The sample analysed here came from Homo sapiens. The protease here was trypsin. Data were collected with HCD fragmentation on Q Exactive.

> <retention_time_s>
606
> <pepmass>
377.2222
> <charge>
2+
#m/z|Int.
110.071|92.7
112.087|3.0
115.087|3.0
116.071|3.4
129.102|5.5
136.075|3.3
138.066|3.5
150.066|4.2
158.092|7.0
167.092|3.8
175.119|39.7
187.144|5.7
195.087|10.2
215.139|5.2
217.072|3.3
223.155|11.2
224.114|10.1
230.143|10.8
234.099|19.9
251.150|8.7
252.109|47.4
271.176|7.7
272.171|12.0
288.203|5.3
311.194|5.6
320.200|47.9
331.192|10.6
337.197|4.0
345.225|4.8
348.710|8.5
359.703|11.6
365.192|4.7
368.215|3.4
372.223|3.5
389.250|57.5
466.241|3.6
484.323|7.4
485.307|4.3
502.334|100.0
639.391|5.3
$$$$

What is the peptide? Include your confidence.
GGHLTIR
Chance of being right: 0.99

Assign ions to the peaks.
  110.071 imm. H
  112.087 imm. R-NH3
  158.092 y1-NH3
  167.092 internal GH-CO
  175.119 y1
  187.144 internal LT-CO
  195.087 internal GH
  215.139 internal LT
  223.155 internal HL-CO
  224.114 a3
  234.099 b3-H2O
  251.150 internal HL
  252.109 b3
  271.176 y2-NH3
  288.203 y2
  311.194 y5-H2O++
  320.200 y5++
  337.197 a4
  348.710 y6++
  365.192 b4
  368.215 parent-H2O++
  372.223 y3-NH3
  389.250 y3
  466.241 b5
  484.323 y4-H2O
  485.307 y4-NH3
  502.334 y4
  639.391 y5

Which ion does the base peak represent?
Peak at m/z 502.334, assigned y4: the last 4 residues (LTIR), charge 1+.

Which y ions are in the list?
y1, y2, y3, y4, y5 and y6.

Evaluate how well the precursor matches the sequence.
Theory gives m/z 377.2219; the error is then +0.7 ppm.